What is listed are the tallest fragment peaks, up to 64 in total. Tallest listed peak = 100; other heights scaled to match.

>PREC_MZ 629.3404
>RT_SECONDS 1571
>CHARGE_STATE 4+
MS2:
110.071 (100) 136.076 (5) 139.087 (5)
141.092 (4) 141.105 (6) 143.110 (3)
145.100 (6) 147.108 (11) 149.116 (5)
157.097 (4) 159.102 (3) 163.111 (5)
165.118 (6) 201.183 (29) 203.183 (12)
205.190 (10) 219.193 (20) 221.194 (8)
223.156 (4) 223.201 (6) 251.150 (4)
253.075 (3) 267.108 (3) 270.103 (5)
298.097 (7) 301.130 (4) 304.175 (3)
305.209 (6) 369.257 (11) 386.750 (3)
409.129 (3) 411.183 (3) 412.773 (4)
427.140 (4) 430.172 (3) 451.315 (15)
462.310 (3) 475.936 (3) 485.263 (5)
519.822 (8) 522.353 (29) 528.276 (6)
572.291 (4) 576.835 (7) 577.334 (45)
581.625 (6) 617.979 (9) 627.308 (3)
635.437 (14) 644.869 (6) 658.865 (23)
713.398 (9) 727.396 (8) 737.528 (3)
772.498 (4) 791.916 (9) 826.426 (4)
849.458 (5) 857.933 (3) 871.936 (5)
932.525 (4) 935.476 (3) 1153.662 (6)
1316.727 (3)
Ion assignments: y1 = 451.32 | y2 = 522.35 | y3 = 635.44 | y4 = 772.50 | y4^2+ = 386.75 | y5 = 932.53 | b1^2+ = 369.26 | b2^2+ = 412.77 | b3^2+ = 462.31 | b4^2+ = 519.82 | b5 = 1153.66 | b5^2+ = 577.33 | b6 = 1316.73 | b6^2+ = 658.87 | b7^2+ = 727.40 | b7^3+ = 485.26 | b8^2+ = 791.92 | b8^3+ = 528.28 | b9^2+ = 871.94 | b9^3+ = 581.63 | b10^3+ = 627.31 | internal HL-CO = 223.16 | internal HL = 251.15 | internal HE = 267.11 | internal C(+57.02)H-CO = 270.10 | internal C(+57.02)H = 298.10 | internal YH = 301.13 | internal HEC(+57.02)-H2O = 409.13 | internal HEC(+57.02) = 427.14 | internal YHE = 430.17 | immonium H = 110.07 | immonium Y = 136.08 | whole tag = 305.21
First choice: (+304.21)-K(+304.21)SVDDYHEC(+57.02)HLAK(+304.21)
Confidence: 0.99
PTMs: an iTRAQ 8-plex tag on the N-terminus, an iTRAQ 8-plex tag on K1, carbamidomethylation on C9 and an iTRAQ 8-plex tag on K13 | Calculated mass: 2513.3465 Da | Precursor mass error: -5.6 ppm | Backbone bonds with an ion: 12 of 12 | Observed mass: 2513.332 Da | Order not shown by the fragments: none

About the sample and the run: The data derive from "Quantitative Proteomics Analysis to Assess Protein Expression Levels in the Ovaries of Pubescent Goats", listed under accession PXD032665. Sampled organism(s): Capra hircus. Experimental condition: strain: Anhui white goat; material: ovary; itraq mix: prepubertal and pubertal ovaries. Enzymatic digestion was performed using trypsin. Recorded on Q Exactive HF.